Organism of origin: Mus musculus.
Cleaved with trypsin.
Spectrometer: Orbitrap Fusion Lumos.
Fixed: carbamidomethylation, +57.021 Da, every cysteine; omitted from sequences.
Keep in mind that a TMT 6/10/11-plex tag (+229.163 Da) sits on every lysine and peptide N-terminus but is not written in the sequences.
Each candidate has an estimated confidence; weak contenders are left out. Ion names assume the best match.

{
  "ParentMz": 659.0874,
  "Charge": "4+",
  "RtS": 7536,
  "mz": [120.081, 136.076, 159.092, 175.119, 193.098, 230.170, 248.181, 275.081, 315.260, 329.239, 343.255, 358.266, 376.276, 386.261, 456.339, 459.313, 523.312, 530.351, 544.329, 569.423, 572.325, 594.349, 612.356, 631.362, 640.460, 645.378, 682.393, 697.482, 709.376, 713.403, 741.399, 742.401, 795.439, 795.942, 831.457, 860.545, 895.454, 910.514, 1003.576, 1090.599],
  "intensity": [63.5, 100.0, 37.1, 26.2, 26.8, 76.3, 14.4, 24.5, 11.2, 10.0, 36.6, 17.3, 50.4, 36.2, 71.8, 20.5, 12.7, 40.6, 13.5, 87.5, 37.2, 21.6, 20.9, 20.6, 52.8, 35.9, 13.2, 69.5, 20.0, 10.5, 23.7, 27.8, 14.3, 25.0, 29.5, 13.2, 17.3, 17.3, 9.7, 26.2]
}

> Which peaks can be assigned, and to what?
376.276 y1+ +K; 523.312 y2+ +M[+15.9949]; 594.349 y3+ +A; 709.376 y4+ +D; 895.454 y5+ +W; 343.255 b1+ +L; 456.339 b2+ +L; 569.423 b3+ +L; 640.460 b4+ +A; 697.482 b5+ +G; 860.545 b6+ +Y; 1090.599 b8+ +DD; 358.266 y1-H2O+; 459.313 y2-CH4SO+; 530.351 y3-CH4SO+; 645.378 y4-CH4SO+; 831.457 y5-CH4SO+; 315.260 a1+; 275.081 internal-NC; 120.081 F immonium; 136.076 Y immonium; 159.092 W immonium; 230.170 cleaved tag

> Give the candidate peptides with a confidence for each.
LLLAGYDDFNCNIWDAM[+15.9949]K (near certain)

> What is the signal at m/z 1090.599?
mz=1090.599; ion=b8+; description=the first 8 residues (LLLAGYDD), charge 1+

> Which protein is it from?
Guanine nucleotide-binding protein G(I)/G(S)/G(T) subunit beta-2 (Gnb2, P62880), residues 284 to 301.

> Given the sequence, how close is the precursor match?
Calculation gives m/z 659.0841, hence an error of +5.1 ppm.